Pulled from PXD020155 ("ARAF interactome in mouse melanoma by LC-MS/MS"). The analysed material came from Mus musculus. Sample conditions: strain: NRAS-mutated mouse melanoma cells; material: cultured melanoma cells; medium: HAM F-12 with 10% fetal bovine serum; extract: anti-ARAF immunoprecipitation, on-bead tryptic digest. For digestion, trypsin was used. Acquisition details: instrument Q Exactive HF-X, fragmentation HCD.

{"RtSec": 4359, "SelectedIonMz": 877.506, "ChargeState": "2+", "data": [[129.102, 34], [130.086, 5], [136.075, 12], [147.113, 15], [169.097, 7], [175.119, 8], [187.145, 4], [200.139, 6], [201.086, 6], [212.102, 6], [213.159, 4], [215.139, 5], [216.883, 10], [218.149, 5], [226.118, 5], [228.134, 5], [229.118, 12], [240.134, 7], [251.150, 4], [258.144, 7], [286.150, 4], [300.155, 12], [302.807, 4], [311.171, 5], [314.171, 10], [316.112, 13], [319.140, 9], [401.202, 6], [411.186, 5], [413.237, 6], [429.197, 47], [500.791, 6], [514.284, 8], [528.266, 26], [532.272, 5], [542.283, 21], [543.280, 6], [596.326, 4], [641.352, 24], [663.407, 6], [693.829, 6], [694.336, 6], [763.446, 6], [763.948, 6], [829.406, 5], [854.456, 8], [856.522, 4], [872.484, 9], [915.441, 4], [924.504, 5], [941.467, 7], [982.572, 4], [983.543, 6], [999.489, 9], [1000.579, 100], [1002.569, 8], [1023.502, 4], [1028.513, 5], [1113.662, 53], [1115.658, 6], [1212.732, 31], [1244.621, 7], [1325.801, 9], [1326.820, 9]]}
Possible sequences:
- IDAELVLPTIRSAVEK | 0.90
Monoisotopic mass: 1752.9985 Da
Matched intensity: 66%
Bond coverage: 7 of 15
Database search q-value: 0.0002
Protein match: DNA topoisomerase 3-beta-1 (Top3b, Q9Z321)
Location: 551-566
Peak annotations: y1-H2O = 129.102 | y1-NH3 = 130.086 | y1 = 147.113 | internal TI-CO = 187.145 | internal AE = 201.086 | internal LV = 213.159 | internal TI = 215.139 | b2 = 229.118 | y2-H2O = 258.144 | b3 = 300.155 | internal AEL = 314.171 | internal DAE = 316.112 | a4 = 401.202 | b4-H2O = 411.186 | internal AELV = 413.237 | b4 = 429.197 | y9²⁺ = 500.791 | a5 = 514.284 | b5 = 542.283 | b6 = 641.352 | y12²⁺ = 663.407 | y14²⁺ = 763.446 | y14²⁺ iso1 = 763.948 | y9-H2O = 982.572 | y9-NH3 = 983.543 | y9 = 1000.579 | y10 = 1113.662 | y11 = 1212.732 | y12 = 1325.801